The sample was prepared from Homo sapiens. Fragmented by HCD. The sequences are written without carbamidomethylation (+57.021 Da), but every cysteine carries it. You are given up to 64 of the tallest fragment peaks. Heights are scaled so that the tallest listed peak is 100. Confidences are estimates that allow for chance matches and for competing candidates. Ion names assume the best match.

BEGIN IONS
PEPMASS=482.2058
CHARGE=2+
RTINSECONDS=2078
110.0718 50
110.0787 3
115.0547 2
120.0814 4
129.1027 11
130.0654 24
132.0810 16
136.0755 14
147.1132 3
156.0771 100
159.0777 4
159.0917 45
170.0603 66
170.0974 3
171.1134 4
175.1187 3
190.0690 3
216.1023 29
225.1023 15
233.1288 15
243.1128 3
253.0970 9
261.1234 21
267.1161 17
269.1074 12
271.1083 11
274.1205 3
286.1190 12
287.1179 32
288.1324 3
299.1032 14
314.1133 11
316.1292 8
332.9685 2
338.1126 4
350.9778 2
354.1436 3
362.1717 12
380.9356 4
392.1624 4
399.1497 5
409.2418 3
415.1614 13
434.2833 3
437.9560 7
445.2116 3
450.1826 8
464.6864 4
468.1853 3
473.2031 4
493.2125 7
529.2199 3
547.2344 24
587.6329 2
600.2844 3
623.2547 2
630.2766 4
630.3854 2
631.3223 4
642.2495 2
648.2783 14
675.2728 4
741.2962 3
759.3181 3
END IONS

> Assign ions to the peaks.
156.0771,y1 +H
287.1179,y2 +M
450.1826,y3 +Y
547.2344,y4 +P
274.1205,y4 2+
648.2783,y5 +T
316.1292,b2 +WE
269.1074,y2-H2O
529.2199,y4-H2O
630.2766,y5-H2O
759.3181,y6-H2O
288.1324,a2
473.2031,parent-H2O 2+
233.1288,int. PY-CO
261.1234,int. PY
362.1717,int. TPY
392.1624,int. PYM
493.2125,int. TPYM
110.0718,Imm-H
136.0755,Imm-Y
159.0917,Imm-W

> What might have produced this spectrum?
{"WETPYMH": "99%"}

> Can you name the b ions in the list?
b2.

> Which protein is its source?
Guanidinoacetate N-methyltransferase (GAMT, Q14353), residues 45 to 51.